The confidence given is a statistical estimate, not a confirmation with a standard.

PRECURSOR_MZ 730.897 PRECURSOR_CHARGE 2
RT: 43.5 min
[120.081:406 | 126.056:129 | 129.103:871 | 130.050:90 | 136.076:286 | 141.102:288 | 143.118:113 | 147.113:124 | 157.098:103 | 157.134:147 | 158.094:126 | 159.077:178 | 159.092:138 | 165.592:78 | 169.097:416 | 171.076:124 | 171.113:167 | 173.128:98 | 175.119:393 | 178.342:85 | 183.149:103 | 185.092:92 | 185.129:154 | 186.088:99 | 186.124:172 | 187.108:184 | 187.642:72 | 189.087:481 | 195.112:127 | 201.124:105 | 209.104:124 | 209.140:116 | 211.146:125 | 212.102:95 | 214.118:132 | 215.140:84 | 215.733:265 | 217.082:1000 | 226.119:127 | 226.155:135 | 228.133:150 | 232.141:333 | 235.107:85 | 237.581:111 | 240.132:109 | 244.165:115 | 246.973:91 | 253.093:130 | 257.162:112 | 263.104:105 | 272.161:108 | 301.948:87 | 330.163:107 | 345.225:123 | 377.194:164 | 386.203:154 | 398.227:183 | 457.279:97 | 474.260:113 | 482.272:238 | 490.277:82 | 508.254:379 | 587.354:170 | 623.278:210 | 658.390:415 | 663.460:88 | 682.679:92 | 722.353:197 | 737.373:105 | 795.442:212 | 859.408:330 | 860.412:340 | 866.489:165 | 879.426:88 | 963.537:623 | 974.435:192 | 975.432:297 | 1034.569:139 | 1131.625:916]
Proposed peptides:
  SEIPAPAHAIEAVR (almost certain, 99%)
Chemical formula: C64H105N19O20 | Monoisotopic mass: 1459.7783 Da | Bonds covered: 11 of 13 | Peptide ends: one end was not made by the enzyme | Stretches of unproven order: S1-E2, A12-V13
Labelled peaks: y1-NH3+ = 158.094 | y1+ = 175.119 | a2+ = 189.087 | b2+ = 217.082 | internal APA = 240.132 | y2-NH3+ = 257.162 | b3+ = 330.163 | y3+ = 345.225 | internal APAH = 377.194 | y7++ = 398.227 | y4+ = 474.260 | y9++ = 482.272 | internal PAHAI = 490.277 | y5+ = 587.354 | y6+ = 658.390 | y7+ = 795.442 | y8+ = 866.489 | y9+ = 963.537 | y10+ = 1034.569 | y11+ = 1131.625

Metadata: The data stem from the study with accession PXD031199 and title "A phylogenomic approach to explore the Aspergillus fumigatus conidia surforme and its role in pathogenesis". Recorded for this sample: material: conidial surface peptides (trypsin shaving); medium: potato dextrose agar. Proteins were digested with trypsin. The instrument was Q Exactive HF.